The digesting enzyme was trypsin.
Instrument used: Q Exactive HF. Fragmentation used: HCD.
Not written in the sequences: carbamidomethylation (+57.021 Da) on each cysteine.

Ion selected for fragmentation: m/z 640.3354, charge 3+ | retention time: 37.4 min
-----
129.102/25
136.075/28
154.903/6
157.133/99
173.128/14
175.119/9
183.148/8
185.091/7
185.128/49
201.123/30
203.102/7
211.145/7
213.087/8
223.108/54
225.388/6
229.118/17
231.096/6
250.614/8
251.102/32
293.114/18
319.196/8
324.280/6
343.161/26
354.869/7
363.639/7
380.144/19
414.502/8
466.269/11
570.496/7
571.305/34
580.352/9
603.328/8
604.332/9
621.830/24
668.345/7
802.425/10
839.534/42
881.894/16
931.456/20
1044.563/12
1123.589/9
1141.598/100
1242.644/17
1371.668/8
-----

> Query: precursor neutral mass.
1917.984 Da [(m/z − 1.00728) × 3].

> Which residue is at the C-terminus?
Lysine, K.

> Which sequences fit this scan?
AIISYETPLEQAHFTAK [99%]

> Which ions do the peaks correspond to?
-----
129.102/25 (y1-18)
136.075/28 (Imm-Y)
154.903/6 (n/a)
157.133/99 (a2)
173.128/14 (n/a)
175.119/9 (n/a)
183.148/8 (internal PL-28)
185.091/7 (n/a)
185.128/49 (b2)
201.123/30 (y2-17)
203.102/7 (internal ET-28)
211.145/7 (internal PL)
213.087/8 (internal ET-18)
223.108/54 (internal SY-28)
225.388/6 (n/a)
229.118/17 (n/a)
231.096/6 (internal ET)
250.614/8 (n/a)
251.102/32 (internal SY)
293.114/18 (internal YE)
319.196/8 (y3)
324.280/6 (n/a)
343.161/26 (n/a)
354.869/7 (n/a)
363.639/7 (n/a)
380.144/19 (internal SYE)
414.502/8 (n/a)
466.269/11 (y4)
570.496/7 (n/a)
571.305/34 (y10^2)
580.352/9 (n/a)
603.328/8 (y5)
604.332/9 (n/a)
621.830/24 (y11^2)
668.345/7 (n/a)
802.425/10 (y7)
839.534/42 (n/a)
881.894/16 (n/a)
931.456/20 (y8)
1044.563/12 (y9)
1123.589/9 (y10-18)
1141.598/100 (y10)
1242.644/17 (y11)
1371.668/8 (y12)
-----

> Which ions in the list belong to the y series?
y3, y4, y5, y7, y8, y9, y10, y11 and y12.

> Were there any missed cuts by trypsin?
None were missed.